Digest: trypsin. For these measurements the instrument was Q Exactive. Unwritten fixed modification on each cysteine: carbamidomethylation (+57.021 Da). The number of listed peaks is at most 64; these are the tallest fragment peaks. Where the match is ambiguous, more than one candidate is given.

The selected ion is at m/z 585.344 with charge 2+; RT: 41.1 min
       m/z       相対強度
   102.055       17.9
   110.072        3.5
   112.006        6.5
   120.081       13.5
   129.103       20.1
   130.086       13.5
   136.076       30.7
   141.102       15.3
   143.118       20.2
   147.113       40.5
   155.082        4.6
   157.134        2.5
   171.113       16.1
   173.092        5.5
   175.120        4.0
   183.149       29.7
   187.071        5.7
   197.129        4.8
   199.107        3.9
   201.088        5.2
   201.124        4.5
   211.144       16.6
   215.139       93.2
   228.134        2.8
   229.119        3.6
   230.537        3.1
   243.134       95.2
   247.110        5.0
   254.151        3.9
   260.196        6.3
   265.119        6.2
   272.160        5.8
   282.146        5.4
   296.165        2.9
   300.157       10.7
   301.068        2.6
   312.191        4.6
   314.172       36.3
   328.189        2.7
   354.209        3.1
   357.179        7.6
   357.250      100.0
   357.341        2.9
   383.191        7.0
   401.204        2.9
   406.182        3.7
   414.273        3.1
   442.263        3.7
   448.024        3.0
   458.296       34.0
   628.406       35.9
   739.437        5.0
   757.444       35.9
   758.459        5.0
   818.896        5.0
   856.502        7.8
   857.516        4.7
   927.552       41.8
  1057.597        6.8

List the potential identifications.
IEAVEGITPIK (near certain, 99%)

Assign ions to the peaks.
102.055 immonium E
129.103 y1-H2O
130.086 y1-NH3
143.118 internal AV-CO
147.113 y1
171.113 internal AV
173.092 internal EA-CO
183.149 internal PI-CO
187.071 internal EG
199.107 internal TP
201.088 internal EA
201.124 internal VE-CO
211.144 internal PI
215.139 a2
229.119 internal VE
243.134 b2
254.151 internal GIT-H2O
260.196 y2
272.160 internal GIT
282.146 internal EAV-H2O
296.165 b3-H2O
300.157 internal EAV
312.191 internal ITP
314.172 b3
357.179 internal AVEG
357.250 y3
401.204 internal EGIT
458.296 y4
628.406 y6
739.437 y7-H2O
757.444 y7
856.502 y8
927.552 y9

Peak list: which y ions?
y1, y2, y3, y4, y6, y7, y8 and y9.

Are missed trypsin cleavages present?
None present.

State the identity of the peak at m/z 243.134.
The signal at m/z 243.134 corresponds to b2, namely the first 2 residues (IE), charge 1+.